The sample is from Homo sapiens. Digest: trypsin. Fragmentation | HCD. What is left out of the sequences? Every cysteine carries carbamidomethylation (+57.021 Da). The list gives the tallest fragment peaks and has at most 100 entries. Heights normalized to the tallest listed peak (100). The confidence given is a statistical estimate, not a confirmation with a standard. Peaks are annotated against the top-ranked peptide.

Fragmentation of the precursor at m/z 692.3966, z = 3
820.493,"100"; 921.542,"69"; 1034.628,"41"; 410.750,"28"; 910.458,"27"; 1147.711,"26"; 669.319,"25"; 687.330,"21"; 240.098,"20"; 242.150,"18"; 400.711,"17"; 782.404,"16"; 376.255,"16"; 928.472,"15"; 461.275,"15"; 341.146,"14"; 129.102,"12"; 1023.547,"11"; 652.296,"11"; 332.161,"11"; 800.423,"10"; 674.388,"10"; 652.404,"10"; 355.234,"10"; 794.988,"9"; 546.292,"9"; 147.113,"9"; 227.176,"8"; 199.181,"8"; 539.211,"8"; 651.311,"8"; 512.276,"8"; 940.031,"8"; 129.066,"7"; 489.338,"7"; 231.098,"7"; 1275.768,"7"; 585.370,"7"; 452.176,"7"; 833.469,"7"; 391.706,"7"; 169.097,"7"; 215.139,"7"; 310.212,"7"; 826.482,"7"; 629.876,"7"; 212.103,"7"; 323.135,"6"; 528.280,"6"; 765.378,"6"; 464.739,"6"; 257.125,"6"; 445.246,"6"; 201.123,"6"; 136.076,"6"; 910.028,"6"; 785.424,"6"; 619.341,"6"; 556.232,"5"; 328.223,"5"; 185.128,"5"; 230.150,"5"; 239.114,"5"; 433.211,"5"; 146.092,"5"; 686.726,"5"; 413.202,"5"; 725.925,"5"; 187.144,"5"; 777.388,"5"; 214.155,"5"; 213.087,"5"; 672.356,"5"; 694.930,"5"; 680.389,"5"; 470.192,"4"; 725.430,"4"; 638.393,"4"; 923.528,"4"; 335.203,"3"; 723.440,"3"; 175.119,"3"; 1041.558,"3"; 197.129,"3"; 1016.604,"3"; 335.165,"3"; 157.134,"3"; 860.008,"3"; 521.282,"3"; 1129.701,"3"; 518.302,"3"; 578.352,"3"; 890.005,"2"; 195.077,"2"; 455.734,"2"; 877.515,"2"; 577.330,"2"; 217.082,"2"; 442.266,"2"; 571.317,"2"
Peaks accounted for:
147.11 y1
376.26 y3
489.34 y4
652.40 y5
723.44 y6
820.49 y7
410.75 y7²⁺
921.54 y8
461.28 y8²⁺
1034.63 y9
1147.71 y10
1275.77 y11
638.39 y11²⁺
694.93 y12²⁺
794.99 y14²⁺
910.03 y16²⁺
257.13 b2
687.33 b6
800.42 b7
928.47 b8
1041.56 b9
129.10 y1-H2O
1129.70 y10-H2O
629.88 y11-NH3²⁺
239.11 b2-H2O
240.10 b2-NH3
341.15 b3-NH3
470.19 b4-NH3
556.23 b5-H2O
669.32 b6-H2O
782.40 b7-H2O
910.46 b8-H2O
1023.55 b9-H2O
686.73 precursor-NH3³⁺
169.10 int PA
187.14 int LT-CO
197.13 int LT-H2O
199.18 int LL-CO
201.12 int SL
213.09 int TE-H2O
214.16 int LQ-CO
215.14 int LT
217.08 int ES
227.18 int LL
230.15 int TK
231.10 int TE
242.15 int LQ
310.21 int LLT-H2O
328.22 int LLT
332.16 int PAY
355.23 int LLQ
433.21 int TPAY
442.27 int SLLQ
445.25 int PAYI
546.29 int PAYIT
674.39 int PAYITK
136.08 imm Y
Top hit: QQTESLLQLLTPAYITKK - 99%
Calculated monoisotopic mass: 2074.1674 Da
Error: +0.3 ppm
Intensity explained: 76%
Bond coverage: 13 of 17
Taxon: Homo sapiens